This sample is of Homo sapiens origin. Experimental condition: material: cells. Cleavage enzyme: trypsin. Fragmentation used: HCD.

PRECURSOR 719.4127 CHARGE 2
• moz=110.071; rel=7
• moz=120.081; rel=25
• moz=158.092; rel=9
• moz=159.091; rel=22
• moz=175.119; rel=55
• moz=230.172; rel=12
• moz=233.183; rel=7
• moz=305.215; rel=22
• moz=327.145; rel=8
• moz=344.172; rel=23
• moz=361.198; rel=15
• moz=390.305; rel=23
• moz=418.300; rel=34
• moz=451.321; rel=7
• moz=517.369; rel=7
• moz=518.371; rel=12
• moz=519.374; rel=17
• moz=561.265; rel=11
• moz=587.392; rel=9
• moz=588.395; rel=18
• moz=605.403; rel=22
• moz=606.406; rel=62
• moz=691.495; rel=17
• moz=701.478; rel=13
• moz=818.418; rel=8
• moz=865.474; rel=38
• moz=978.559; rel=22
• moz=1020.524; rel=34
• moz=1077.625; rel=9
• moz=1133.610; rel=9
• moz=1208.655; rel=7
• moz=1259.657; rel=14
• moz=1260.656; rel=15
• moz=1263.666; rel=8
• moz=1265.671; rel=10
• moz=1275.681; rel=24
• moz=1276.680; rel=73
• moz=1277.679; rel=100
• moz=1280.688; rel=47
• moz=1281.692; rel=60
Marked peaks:
mz,ion
175.119,y1
361.198,y2
1020.524,y9
418.300,b1
865.474,b6
978.559,b7
1077.625,b8
158.092,y1-NH3
344.172,y2-NH3
818.418,y6-NH3
390.305,a1
120.081,immonium F
159.091,immonium W
305.215,intact tag
Leading candidate: (tmtpro)-IGGADFLVWR, secure, 99%
Calculated mass: 1436.8101 Da
Bond coverage: 5 of 9
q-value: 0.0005
Protein: Inner nuclear membrane protein Man1 (LEMD3, Q9Y2U8)
Species: Homo sapiens